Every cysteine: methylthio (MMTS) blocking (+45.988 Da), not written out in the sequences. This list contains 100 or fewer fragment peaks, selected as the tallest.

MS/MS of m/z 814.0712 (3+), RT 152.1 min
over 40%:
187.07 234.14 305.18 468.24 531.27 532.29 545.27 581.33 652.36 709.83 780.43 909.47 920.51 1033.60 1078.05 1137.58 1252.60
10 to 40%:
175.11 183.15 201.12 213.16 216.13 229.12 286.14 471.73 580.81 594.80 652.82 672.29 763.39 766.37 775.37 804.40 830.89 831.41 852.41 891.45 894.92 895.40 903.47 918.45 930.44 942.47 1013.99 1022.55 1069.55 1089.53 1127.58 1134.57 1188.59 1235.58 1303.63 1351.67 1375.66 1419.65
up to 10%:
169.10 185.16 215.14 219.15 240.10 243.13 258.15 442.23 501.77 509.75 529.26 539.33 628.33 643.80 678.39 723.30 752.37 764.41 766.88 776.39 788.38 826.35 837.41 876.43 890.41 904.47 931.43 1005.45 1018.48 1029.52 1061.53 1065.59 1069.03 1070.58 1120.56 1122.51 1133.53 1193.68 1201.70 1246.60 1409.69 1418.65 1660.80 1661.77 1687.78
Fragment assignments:
- b2, 187.07
- DL-CO internal, 201.12
- LE-CO internal, 215.14
- y2-H2O, 216.13
- DL internal, 229.12
- y2, 234.14
- LE internal, 243.13
- a3, 258.15
- b3, 286.14
- y3, 305.18
- LEQA internal, 442.23
- y4, 468.24
- b8++, 471.73
- b5, 529.26
- b9++, 545.27
- y5, 581.33
- b10++, 594.80
- b11-NH3++, 643.80
- y6, 652.36
- b12++, 709.83
- y7-NH3, 763.39
- b13++, 766.37
- y7, 780.43
- b14++, 830.89
- y8-H2O, 891.45
- b15++, 894.92
- y8, 909.47
- b16++, 930.44
- b8, 942.47
- y17++, 1013.99
- y9, 1022.55
- y18-H2O++, 1069.03
- y18++, 1078.05
- b9, 1089.53
- y10-NH3, 1120.56
- y19++, 1127.58
- y10, 1137.58
- b10, 1188.59
- y11-NH3, 1235.58
- y11, 1252.60
- b11, 1303.63
- y12, 1351.67
- b12, 1418.65
- b14, 1660.80
Interpretation: DAVKDREQFVDDLEQALYASK
Confidence: very strong
Precursor mass error: -0.0 ppm | Cleavages seen: 16 of 20 | Taxon: Saccharomyces cerevisiae | Measured neutral mass: 2439.192 Da

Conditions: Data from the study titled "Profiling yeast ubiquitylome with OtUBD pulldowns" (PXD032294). The specimen is from Saccharomyces cerevisiae. Sample conditions: material: whole cell lysate, affinity pulldown eluate; medium: YPD; time: mid-exponential phase. The proteins had been digested by trypsin. Spectra from Q Exactive.